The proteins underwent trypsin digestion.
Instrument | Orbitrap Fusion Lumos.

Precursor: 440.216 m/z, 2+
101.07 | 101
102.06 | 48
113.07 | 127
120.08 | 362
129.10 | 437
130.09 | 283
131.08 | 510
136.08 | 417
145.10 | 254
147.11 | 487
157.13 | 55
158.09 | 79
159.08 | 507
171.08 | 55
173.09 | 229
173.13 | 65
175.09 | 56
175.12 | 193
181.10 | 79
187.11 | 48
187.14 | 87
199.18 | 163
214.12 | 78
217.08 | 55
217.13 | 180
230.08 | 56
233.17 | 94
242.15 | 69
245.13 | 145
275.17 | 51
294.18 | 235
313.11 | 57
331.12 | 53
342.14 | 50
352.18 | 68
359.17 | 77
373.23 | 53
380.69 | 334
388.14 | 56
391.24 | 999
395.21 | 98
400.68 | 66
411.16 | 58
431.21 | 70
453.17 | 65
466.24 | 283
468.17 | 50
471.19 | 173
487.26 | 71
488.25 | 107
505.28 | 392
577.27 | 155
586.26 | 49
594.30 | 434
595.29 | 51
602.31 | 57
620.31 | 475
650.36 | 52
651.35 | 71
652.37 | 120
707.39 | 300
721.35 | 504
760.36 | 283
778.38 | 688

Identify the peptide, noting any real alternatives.
TGTDNPFK
Probability correct: 0.99
Also possible: none found

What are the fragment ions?
147.11  y1
294.18  y2
391.24  y3
505.28  y4
620.31  y5
721.35  y6
778.38  y7
159.08  b2
129.10  y1-H2O
130.09  y1-NH3
373.23  y3-H2O
488.25  y4-NH3
352.18  y6-H2O 2+
760.36  y7-H2O
380.69  y7-H2O 2+
471.19  b5-H2O
131.08  a2
431.21  prec-H2O 2+
217.08  internal TD
217.13  internal PF-CO
230.08  internal DN
245.13  internal PF
313.11  internal TDN-H2O
331.12  internal TDN
359.17  internal NPF
120.08  Imm-F

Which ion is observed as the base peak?
The m/z 391.24 peak is y3, meaning the last 3 residues (PFK), charge 1+.